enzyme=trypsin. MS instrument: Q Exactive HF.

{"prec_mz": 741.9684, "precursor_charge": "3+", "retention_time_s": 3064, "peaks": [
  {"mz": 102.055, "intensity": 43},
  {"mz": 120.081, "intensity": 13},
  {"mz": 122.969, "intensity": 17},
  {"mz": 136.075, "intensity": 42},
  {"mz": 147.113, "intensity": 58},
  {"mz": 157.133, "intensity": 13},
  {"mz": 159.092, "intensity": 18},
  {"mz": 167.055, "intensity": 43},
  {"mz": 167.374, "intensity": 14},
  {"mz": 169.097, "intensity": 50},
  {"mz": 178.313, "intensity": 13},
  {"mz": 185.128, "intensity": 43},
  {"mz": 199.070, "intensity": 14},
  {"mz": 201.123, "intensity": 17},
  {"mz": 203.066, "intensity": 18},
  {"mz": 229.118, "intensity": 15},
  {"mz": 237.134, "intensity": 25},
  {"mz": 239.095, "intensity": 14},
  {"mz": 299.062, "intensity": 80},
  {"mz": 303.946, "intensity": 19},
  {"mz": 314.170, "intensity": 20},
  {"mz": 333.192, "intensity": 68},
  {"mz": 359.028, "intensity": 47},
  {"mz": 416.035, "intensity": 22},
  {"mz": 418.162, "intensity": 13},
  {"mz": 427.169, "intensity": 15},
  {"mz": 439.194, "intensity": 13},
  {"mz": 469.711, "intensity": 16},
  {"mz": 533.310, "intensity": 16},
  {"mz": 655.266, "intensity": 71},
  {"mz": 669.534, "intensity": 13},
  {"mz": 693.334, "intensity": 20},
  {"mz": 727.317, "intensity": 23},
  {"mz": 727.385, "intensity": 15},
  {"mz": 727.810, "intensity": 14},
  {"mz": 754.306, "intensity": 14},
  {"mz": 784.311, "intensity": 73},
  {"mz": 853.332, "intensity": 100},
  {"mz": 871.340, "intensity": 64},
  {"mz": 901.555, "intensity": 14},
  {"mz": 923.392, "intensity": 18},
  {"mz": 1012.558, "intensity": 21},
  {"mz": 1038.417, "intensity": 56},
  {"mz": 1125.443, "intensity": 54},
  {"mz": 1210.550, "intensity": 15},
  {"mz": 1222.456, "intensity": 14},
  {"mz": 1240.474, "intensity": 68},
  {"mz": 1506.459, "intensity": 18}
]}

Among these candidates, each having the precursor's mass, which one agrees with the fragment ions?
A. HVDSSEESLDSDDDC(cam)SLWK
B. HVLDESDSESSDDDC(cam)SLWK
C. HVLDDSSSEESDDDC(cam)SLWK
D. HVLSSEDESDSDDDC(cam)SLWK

A: HVDSSEESLDSDDDC(cam)SLWK. Ion types: b and y; matched: 13 for A, 8 for B, 8 for C and 9 for D.

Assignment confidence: confident, 99%
Assigned peaks:
mz,ion
853.332,b8-18
784.311,b7
655.266,b6
333.192,y2
1240.474,y10
871.340,b8
147.113,y1
1038.417,y8
1125.443,y9
102.055,E immonium
237.134,b2
693.334,y5
159.092,W immonium
203.066,DS internal
923.392,y7
201.123,SL internal
533.310,y4
427.169,b8-18(2+)
229.118,LD internal
1222.456,y10-18
439.194,b4